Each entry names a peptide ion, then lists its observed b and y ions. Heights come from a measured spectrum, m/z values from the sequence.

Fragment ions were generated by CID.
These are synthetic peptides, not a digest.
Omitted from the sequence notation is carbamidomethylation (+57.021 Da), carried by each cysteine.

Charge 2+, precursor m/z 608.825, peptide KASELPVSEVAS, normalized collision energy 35
177.087 : 10 "y(2)"
276.155 : 20 "y(3)"
405.198 : 20 "y(4)"
416.214 : 50 "b(4)"
471.251 : 40 "b(9)(2+)"
492.230 : 40 "y(5)"
520.785 : 450 "b(10)(2+)"
529.298 : 300 "b(5)"
556.303 : 1000 "b(11)(2+)"
591.298 : 60 "y(6)"
626.351 : 20 "b(6)"
688.351 : 240 "y(7)"
725.419 : 80 "b(7)"
801.435 : 30 "y(8)"
812.451 : 30 "b(8)"
941.494 : 130 "b(9)"
1017.510 : 10 "y(10)"
1040.562 : 230 "b(10)"

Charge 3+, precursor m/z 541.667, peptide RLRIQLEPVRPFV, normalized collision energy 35
213.650 : 40 "b(3)(2+)"
334.222 : 80 "b(5)(2+)"
357.719 : 160 "y(6)(2+)"
362.207 : 160 "y(3)"
390.764 : 80 "b(6)(2+)"
426.294 : 160 "b(3)"
455.285 : 920 "b(7)(2+)"
503.811 : 240 "b(8)(2+)"
518.309 : 200 "y(4)"
553.346 : 360 "b(9)(2+)"
617.377 : 80 "y(5)"
631.396 : 200 "b(10)(2+)"
677.404 : 80 "y(11)(2+)"
714.430 : 1000 "y(6)"
733.946 : 160 "y(12)(2+)"
753.457 : 200 "b(12)(2+)"
843.472 : 120 "y(7)"
956.556 : 40 "y(8)"

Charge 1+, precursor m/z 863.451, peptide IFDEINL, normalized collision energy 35
261.160 : 10 "b(2)"
359.229 : 50 "y(3)"
376.187 : 150 "b(3)"
488.271 : 30 "y(4)"
505.229 : 770 "b(4)"
603.298 : 60 "y(5)"
618.313 : 1000 "b(5)"
732.356 : 620 "b(6)"
750.367 : 40 "y(6)"

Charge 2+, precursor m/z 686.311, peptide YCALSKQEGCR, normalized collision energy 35
324.101 : 140 "b(2)"
325.140 : 40 "y(5)(2+)"
335.150 : 10 "y(2)"
389.187 : 10 "y(6)(2+)"
392.171 : 220 "y(3)"
395.138 : 300 "b(3)"
432.703 : 30 "y(7)(2+)"
489.245 : 80 "y(8)(2+)"
490.729 : 40 "b(8)(2+)"
508.222 : 90 "b(4)"
521.214 : 190 "y(4)"
524.764 : 410 "y(9)(2+)"
595.254 : 100 "b(5)"
599.255 : 60 "b(10)(2+)"
604.779 : 320 "y(10)(2+)"
649.272 : 430 "y(5)"
723.349 : 30 "b(6)"
777.367 : 300 "y(6)"
851.408 : 70 "b(7)"
864.399 : 1000 "y(7)"
977.483 : 300 "y(8)"
980.451 : 150 "b(8)"
1037.472 : 20 "b(9)"
1048.520 : 530 "y(9)"
1197.503 : 30 "b(10)"

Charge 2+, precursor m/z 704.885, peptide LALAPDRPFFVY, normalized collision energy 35
281.150 : 40 "y(2)"
298.213 : 80 "b(3)"
369.250 : 140 "b(4)"
428.218 : 10 "y(3)"
466.302 : 10 "b(5)"
472.237 : 10 "y(7)(2+)"
491.279 : 20 "b(9)(2+)"
520.764 : 60 "y(8)(2+)"
556.282 : 70 "y(9)(2+)"
564.814 : 210 "b(10)(2+)"
575.286 : 10 "y(4)"
581.329 : 20 "b(6)"
612.824 : 160 "y(10)(2+)"
614.348 : 1000 "b(11)(2+)"
648.343 : 50 "y(11)(2+)"
672.339 : 60 "y(5)"
737.430 : 50 "b(7)"
828.440 : 20 "y(6)"
834.483 : 20 "b(8)"
981.552 : 50 "b(9)"
1040.520 : 560 "y(8)"
1111.557 : 100 "y(9)"
1128.620 : 180 "b(10)"
1224.641 : 20 "y(10)"
1227.688 : 50 "b(11)"

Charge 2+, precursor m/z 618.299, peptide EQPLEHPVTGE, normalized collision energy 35
205.082 : 50 "y(2)"
258.108 : 110 "b(2)"
306.130 : 120 "y(3)"
416.203 : 30 "b(7)(2+)"
489.748 : 1000 "y(9)(2+)"
502.251 : 90 "y(5)"
516.261 : 30 "b(9)(2+)"
544.772 : 40 "b(10)(2+)"
597.288 : 40 "b(5)"
639.310 : 130 "y(6)"
734.347 : 40 "b(6)"
768.352 : 100 "y(7)"
831.400 : 10 "b(7)"
881.436 : 20 "y(8)"
930.468 : 50 "b(8)"
978.489 : 740 "y(9)"
1031.516 : 10 "b(9)"

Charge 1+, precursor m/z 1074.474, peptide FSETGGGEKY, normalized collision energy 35
310.176 : 50 "y(2)"
364.150 : 10 "b(3)"
439.219 : 40 "y(3)"
465.198 : 40 "b(4)"
496.240 : 120 "y(4)"
522.219 : 30 "b(5)"
553.262 : 180 "y(5)"
579.241 : 40 "b(6)"
610.283 : 390 "y(6)"
636.262 : 70 "b(7)"
711.331 : 1000 "y(7)"
765.305 : 490 "b(8)"
840.373 : 280 "y(8)"
893.400 : 410 "b(9)"
927.405 : 150 "y(9)"